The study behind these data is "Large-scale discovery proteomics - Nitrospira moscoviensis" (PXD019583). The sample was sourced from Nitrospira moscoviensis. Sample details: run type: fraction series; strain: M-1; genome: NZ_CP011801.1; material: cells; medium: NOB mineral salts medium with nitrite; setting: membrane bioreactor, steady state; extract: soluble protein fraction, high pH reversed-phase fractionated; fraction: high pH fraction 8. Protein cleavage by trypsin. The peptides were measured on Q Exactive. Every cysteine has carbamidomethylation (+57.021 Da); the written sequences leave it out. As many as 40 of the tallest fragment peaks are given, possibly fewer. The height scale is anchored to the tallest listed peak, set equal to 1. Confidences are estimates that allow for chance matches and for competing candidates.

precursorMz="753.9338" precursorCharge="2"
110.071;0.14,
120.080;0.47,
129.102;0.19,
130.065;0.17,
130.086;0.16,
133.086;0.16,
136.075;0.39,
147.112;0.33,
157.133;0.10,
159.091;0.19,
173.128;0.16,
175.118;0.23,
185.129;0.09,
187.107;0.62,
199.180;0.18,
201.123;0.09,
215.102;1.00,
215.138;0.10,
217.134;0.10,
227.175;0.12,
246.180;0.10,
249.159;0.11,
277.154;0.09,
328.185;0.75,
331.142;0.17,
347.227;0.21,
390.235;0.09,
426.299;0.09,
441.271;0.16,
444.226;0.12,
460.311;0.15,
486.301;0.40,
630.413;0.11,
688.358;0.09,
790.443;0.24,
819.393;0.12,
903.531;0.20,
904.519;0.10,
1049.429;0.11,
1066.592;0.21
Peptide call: DVILYLCGLLTVK
Match probability: 99%
Modified residues: only the fixed ones
Theoretical neutral mass: 1505.8527 Da
Explained intensity: 70%
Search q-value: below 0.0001
Source protein: Aconitate hydratase A (acnA, A0A0K2G845)
Measured neutral mass: 1505.853 Da
Fragment matches: 147.112 [y1]; 246.180 [y2]; 347.227 [y3]; 460.311 [y4]; 630.413 [y6]; 790.443 [y7]; 903.531 [y8]; 1066.592 [y9]; 215.102 [b2]; 328.185 [b3]; 441.271 [b4]; 129.102 [y1-H2O]; 130.086 [y1-NH3]; 187.107 [a2]; 173.128 [TV-CO internal]; 199.180 [IL-CO internal]; 201.123 [TV internal]; 215.138 [LT internal]; 227.175 [IL internal]; 249.159 [LY-CO internal]; 277.154 [LY internal]; 331.142 [LCG internal]; 390.235 [ILY internal]; 444.226 [LCGL internal]; 136.075 [immonium Y]